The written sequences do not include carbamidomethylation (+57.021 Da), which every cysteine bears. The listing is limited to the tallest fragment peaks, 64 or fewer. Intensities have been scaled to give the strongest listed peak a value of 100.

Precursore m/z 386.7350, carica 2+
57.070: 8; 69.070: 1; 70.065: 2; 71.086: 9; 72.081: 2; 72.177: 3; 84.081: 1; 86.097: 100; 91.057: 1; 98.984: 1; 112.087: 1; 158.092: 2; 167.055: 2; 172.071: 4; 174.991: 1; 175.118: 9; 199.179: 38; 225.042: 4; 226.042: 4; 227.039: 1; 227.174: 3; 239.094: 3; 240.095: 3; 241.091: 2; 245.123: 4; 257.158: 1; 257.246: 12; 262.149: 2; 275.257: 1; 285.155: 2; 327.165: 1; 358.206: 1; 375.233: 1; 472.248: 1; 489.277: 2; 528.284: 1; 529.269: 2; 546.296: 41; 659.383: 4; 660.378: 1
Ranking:
  LIGNLSR [0.99]
PTMs: none
Theoretical neutral mass: 771.4603 Da
Precursor mass error: -6.3 ppm
Intensity explained: 77%
Organism: Nitrospira moscoviensis
Measured neutral mass: 771.455 Da
Annotated peaks: y1 175.118, y2 262.149, y3 375.233, y4 489.277, y5 546.296, y6 659.383, b2 227.174, y1-NH3 158.092, y2-NH3 245.123, y3-NH3 358.206, y4-NH3 472.248, y5-H2O 528.284, y5-NH3 529.269, a2 199.179, internal GN 172.071, internal IGN 285.155, imm(L/I) 86.097, imm(R-NH3) 112.087

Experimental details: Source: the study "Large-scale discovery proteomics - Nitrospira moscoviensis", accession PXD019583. The sample comes from Nitrospira moscoviensis. Recorded for this sample: run type: fraction series; strain: M-1; genome: NZ_CP011801.1; material: cells; medium: NOB mineral salts medium with nitrite; setting: membrane bioreactor, steady state; extract: soluble protein fraction, high pH reversed-phase fractionated; fraction: high pH fraction 5. The digesting enzyme was trypsin. These spectra were measured on Q Exactive.